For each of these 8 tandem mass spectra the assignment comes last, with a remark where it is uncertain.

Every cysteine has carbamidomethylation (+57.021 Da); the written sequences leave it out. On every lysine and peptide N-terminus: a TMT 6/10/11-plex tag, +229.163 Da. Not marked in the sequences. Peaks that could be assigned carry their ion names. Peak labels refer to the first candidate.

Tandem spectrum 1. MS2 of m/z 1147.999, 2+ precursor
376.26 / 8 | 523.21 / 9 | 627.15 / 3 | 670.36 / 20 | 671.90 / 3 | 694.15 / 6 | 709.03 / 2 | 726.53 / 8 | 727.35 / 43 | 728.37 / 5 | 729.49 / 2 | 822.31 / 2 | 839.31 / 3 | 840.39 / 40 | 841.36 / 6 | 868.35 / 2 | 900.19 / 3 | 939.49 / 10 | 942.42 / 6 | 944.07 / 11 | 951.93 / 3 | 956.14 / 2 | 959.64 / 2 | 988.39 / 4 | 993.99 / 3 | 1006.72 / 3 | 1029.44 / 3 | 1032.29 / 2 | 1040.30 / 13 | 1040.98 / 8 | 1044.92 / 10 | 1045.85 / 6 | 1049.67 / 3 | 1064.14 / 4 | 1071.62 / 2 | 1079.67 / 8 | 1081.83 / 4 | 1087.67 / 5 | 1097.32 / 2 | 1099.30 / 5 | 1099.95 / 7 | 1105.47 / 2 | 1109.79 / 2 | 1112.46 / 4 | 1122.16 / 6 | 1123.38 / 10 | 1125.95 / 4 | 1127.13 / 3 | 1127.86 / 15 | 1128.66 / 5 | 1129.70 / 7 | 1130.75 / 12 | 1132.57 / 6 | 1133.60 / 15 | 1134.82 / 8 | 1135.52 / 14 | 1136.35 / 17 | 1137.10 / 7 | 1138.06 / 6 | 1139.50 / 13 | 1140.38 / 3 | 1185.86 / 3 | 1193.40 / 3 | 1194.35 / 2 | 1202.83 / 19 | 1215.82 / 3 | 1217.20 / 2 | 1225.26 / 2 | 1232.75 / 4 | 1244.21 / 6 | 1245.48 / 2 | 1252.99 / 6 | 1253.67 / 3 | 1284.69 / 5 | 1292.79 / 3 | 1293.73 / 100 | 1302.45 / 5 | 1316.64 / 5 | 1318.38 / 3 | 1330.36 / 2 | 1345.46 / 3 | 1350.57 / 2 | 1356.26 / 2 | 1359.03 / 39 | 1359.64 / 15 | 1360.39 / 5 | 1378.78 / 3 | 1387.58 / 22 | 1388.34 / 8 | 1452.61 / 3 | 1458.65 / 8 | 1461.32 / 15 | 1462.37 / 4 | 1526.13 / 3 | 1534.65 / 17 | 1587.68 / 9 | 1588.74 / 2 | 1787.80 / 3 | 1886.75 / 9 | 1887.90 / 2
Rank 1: unassigned
Observed mass: 2293.983 Da

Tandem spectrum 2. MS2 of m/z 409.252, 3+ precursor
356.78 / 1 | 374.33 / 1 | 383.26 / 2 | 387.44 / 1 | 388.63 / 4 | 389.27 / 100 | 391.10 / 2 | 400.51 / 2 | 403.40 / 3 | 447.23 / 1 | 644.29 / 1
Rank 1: no reliable match
Observed mass: 1224.734 Da

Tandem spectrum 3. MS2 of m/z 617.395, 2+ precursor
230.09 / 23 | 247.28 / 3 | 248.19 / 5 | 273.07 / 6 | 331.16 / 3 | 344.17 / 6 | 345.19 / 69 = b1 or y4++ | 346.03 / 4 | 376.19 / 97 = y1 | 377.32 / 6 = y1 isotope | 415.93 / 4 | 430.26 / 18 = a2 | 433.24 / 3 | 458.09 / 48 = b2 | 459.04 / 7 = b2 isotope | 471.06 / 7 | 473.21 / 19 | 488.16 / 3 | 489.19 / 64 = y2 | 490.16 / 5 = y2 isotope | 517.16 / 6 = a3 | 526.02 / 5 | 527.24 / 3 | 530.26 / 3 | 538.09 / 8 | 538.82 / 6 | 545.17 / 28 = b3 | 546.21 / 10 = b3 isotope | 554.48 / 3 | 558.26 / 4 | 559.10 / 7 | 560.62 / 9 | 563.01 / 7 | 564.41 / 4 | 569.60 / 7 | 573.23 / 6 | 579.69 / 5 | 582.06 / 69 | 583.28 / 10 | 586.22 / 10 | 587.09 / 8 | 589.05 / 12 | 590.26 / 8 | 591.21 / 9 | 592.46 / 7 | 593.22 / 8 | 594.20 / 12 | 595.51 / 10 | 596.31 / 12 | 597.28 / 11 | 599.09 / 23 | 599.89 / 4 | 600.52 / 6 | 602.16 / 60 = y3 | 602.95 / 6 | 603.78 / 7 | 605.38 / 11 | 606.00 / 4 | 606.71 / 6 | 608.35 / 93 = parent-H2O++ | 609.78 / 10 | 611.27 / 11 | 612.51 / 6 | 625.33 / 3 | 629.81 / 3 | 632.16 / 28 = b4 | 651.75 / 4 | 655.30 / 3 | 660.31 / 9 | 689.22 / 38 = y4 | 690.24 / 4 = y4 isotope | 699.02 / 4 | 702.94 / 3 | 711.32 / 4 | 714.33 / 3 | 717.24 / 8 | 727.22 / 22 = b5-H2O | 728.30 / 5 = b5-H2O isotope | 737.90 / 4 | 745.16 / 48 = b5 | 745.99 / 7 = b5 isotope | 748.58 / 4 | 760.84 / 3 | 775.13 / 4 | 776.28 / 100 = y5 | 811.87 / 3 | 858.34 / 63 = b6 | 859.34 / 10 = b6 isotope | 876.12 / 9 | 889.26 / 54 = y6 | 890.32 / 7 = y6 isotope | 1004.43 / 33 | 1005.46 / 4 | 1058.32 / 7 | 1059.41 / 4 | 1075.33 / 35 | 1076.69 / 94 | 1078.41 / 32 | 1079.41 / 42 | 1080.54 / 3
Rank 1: DISSIIK, strong, 90%
Calculated monoisotopic mass: 1232.7746 Da
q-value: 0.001
Taxon: Mus musculus
Observed mass: 1232.775 Da

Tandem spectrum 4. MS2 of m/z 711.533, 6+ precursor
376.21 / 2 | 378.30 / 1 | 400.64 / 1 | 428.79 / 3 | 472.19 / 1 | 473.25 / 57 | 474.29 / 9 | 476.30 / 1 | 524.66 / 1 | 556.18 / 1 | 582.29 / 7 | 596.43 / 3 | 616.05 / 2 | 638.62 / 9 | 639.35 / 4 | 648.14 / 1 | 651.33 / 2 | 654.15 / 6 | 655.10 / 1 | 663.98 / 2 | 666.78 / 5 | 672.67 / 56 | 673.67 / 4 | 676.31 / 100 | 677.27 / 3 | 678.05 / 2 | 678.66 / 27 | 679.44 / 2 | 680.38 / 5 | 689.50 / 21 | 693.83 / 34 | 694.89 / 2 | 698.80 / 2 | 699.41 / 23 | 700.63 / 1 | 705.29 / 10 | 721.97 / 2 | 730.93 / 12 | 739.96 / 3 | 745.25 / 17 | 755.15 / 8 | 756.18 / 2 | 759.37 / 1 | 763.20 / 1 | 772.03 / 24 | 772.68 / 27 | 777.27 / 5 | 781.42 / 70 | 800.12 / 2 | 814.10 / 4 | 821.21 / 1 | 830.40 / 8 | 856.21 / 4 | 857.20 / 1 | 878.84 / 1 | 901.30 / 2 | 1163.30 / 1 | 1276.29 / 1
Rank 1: unidentified
Observed mass: 4263.154 Da

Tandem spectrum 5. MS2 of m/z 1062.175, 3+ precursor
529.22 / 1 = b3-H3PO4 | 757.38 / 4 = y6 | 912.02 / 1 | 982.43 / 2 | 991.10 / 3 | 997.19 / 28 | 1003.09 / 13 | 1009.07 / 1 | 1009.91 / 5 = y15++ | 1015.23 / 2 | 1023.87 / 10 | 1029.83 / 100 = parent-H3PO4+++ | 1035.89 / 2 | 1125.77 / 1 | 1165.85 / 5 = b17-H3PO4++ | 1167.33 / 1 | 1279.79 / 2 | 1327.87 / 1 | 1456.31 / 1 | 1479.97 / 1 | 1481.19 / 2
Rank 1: ETS(ph)PTRGEPVPAWEGKS(ph)PEQEVR, moderate, 80%; alternatively ET(ph)SPTRGEPVPAWEGKS(ph)PEQEVR, very weak, 5%
Taxon: Mus musculus
Observed mass: 3183.503 Da

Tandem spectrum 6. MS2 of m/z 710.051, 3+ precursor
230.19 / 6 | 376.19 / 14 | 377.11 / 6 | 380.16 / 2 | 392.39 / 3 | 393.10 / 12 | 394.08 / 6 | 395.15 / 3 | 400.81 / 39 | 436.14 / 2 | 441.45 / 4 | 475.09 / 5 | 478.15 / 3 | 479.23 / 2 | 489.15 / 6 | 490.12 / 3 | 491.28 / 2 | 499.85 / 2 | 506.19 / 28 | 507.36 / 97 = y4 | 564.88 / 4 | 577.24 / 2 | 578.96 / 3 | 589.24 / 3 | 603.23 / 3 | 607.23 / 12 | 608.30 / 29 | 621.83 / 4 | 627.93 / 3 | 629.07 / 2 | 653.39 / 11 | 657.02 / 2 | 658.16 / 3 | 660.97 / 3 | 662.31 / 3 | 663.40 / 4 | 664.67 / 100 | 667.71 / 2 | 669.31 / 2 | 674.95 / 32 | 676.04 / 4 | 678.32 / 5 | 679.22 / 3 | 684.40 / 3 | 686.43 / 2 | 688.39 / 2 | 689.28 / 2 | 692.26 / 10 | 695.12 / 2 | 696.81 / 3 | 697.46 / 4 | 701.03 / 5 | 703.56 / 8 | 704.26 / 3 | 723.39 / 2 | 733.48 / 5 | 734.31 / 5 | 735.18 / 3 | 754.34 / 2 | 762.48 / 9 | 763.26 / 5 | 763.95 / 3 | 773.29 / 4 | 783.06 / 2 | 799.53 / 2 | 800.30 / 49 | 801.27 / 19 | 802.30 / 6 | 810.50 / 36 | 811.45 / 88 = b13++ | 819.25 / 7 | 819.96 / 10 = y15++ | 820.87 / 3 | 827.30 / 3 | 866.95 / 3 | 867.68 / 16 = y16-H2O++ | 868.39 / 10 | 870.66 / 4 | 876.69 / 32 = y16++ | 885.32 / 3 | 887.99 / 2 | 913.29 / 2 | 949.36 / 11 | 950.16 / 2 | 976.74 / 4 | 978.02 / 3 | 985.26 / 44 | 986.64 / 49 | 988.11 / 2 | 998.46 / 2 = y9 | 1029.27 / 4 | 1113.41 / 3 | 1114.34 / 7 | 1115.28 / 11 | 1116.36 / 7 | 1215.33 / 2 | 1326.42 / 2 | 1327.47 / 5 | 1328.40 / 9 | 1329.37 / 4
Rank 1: FLRRVAGTPS(ph)GAVFGQR, weak, 60%
Observed mass: 2127.131 Da

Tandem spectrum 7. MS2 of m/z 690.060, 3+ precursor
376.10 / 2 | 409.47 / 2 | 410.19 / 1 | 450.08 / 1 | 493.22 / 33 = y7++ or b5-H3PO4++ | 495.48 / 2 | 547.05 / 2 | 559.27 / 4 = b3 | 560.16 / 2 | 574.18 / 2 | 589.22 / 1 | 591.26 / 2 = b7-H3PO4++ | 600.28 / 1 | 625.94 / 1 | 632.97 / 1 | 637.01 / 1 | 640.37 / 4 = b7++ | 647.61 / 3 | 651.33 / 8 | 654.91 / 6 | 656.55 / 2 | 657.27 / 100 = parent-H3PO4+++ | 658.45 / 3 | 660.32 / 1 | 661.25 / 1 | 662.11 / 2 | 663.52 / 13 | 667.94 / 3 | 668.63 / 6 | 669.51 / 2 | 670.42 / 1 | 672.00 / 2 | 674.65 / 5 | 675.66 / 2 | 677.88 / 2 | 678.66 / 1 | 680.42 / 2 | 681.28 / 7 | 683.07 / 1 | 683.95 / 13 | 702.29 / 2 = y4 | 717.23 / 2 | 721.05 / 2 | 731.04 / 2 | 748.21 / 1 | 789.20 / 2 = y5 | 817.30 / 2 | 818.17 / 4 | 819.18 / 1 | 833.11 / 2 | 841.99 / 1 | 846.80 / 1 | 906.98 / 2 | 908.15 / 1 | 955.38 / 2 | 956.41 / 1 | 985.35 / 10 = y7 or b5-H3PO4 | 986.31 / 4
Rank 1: AEEKS(ph)PVSINVK, weak, 40%
Observed mass: 2067.158 Da

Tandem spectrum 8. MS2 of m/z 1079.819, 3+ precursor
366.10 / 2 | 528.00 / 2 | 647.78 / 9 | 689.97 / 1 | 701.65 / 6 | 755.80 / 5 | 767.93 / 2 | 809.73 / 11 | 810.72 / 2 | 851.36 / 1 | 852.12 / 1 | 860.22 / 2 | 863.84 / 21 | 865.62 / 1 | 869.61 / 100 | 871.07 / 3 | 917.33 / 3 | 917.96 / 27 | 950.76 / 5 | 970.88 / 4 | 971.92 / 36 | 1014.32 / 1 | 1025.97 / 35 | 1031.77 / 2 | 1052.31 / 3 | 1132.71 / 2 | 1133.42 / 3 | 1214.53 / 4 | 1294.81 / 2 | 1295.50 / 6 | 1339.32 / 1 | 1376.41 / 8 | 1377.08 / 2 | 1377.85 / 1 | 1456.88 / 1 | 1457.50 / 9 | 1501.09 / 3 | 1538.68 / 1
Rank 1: not identified
Observed mass: 3236.435 Da

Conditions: The sample was sourced from Mus musculus. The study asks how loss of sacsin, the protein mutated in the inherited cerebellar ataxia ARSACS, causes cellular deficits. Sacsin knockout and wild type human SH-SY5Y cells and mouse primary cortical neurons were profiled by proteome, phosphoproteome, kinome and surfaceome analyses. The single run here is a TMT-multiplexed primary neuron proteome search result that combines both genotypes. Cleaved with trypsin. The fragmentation method was CID. The fragment scans are low resolution (about ±0.5 m/z).